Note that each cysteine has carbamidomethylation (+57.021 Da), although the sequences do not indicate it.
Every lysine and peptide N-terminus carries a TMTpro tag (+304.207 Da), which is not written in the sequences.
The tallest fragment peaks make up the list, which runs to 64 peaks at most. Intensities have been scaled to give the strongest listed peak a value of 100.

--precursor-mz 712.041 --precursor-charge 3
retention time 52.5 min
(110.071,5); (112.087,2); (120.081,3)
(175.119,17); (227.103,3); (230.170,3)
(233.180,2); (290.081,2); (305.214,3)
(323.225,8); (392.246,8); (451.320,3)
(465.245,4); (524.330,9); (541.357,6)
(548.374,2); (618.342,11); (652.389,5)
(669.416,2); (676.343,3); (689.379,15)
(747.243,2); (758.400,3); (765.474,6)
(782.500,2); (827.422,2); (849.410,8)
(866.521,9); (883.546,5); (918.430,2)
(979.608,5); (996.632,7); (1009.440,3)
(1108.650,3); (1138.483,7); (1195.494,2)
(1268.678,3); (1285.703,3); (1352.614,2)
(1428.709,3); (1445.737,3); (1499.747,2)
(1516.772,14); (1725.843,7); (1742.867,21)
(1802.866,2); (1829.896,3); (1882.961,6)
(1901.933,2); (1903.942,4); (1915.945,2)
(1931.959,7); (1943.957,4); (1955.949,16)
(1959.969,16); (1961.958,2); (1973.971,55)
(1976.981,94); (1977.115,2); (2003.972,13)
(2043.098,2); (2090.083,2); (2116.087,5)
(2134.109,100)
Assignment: SPEACCELTLQPLRR
Estimated confidence: 99%
Molecular formula: C83[13C]7H153N25[15N]2O28S2
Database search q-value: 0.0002
Observed mass: 2133.101 Da
Identified fragments: 112.087: imm R-NH3 | 175.119: y1 | 305.214: whole tag | 392.246: b1 | 524.330: y4-NH3 | 541.357: y4 | 618.342: b3 | 652.389: y5-NH3 | 669.416: y5 | 689.379: b4 | 747.243: PEACCE internal | 765.474: y6-NH3 | 782.500: y6 | 849.410: b5 | 866.521: y7-NH3 | 883.546: y7 | 979.608: y8-NH3 | 996.632: y8 | 1009.440: b6 | 1108.650: y9-NH3 | 1138.483: b7 | 1268.678: y10-NH3 | 1285.703: y10 | 1352.614: b9 | 1428.709: y11-NH3 | 1445.737: y11 | 1499.747: y12-NH3 | 1516.772: y12 | 1725.843: y14-NH3 | 1742.867: y14 | 2134.109: precursor

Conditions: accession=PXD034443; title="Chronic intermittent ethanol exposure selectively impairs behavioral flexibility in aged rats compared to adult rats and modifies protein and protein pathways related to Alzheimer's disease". In terms of species, the sample is from Rattus norvegicus. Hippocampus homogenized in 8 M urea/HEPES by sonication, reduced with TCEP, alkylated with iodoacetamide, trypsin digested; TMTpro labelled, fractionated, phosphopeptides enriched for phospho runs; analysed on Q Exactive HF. Sample conditions: material: hippocampus; time: aged (70 weeks old at start); tmt mix: ethanol gavage and water gavage rats; fraction: 22. Protease used: trypsin. Instrument of acquisition: Q Exactive HF.